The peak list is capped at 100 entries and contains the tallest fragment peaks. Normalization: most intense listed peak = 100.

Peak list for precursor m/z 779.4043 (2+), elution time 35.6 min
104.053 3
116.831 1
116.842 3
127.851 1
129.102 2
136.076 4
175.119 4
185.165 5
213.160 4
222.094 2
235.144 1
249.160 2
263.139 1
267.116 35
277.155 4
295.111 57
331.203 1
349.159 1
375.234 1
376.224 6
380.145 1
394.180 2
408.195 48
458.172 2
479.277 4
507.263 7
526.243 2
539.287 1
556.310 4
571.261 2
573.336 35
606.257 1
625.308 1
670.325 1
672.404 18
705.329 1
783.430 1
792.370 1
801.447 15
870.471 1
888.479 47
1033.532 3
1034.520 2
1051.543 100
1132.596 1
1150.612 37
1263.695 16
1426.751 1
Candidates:
  MYLVYSEVPTSLR - 99%
PTMs: none; Matched intensity: 94%; Bond coverage: 10 of 12; Source protein: N-acetyltransferase domain-containing protein (Celly_3130, F0RDZ2); Protein positions: 32-44; Protein's organism: Cellulophaga lytica; Precursor neutral mass: 1556.794 Da; Order taken from the database: P9-T10, S11-L12
Fragment assignments: {"imm(M)": 104.053, "imm(Y)": 136.076, "y1": 175.119, "LV-CO internal": 185.165, "LV internal": 213.160, "VY-CO internal": 235.144, "YL-CO internal": 249.160, "VY internal": 263.139, "a2": 267.116, "YL internal": 277.155, "b2": 295.111, "y3": 375.234, "YLV internal": 376.224, "YSE internal": 380.145, "b3": 408.195, "b4": 507.263, "YLVY internal": 539.287, "y5-NH3": 556.310, "y5": 573.336, "b5": 670.325, "y6": 672.404, "y7-H2O": 783.430, "y7": 801.447, "y8-H2O": 870.471, "y8": 888.479, "y9-H2O": 1033.532, "y9-NH3": 1034.520, "y9": 1051.543, "y10-H2O": 1132.596, "y10": 1150.612, "y11": 1263.695, "y12": 1426.751}

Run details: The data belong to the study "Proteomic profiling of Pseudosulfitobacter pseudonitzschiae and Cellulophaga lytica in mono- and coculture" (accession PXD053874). The study covers Cellulophaga lytica and Pseudosulfitobacter pseudonitzschiae. enzyme=trypsin. Instrument used: Orbitrap Exploris 480. Fragmentation used: HCD.